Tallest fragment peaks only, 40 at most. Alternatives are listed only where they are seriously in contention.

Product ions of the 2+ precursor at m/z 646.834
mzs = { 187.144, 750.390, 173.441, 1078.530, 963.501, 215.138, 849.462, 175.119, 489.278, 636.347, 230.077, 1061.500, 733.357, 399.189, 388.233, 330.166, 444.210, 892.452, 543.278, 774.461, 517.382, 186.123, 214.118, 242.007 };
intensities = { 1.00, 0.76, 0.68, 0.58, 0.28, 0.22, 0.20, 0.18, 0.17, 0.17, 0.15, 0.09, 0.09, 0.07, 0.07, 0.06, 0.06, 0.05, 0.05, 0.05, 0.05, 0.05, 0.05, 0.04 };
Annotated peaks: 175.119: y1 +R, 388.233: y3 +NV, 489.278: y4 +T, 636.347: y5 +F, 750.390: y6 +N, 849.462: y7 +V, 963.501: y8 +N, 1078.530: y9 +D, 215.138: b2 +TL, 330.166: b3 +D, 444.210: b4 +N, 543.278: b5 +V, 733.357: y6-NH3, 1061.500: y9-NH3, 187.144: a2, 186.123: internal-NV-CO, 214.118: internal-NV, 230.077: internal-DN
Peptide: TLDNVNFTNVR, 0.99
Chemical formula: C55H89N17O19; Calculated monoisotopic mass: 1291.6521 Da; Explained intensity: 82%; Bonds covered: 8 of 10; Taxon: Clostridioides difficile

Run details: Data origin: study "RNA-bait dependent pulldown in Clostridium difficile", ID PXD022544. This sample is of Clostridioides difficile 630 origin. Sample conditions: strain: 630; material: cell lysate; extract: RNA-bait pull-down eluate (streptavidin beads). The peptides result from digestion with trypsin. Acquired on Orbitrap Fusion with HCD.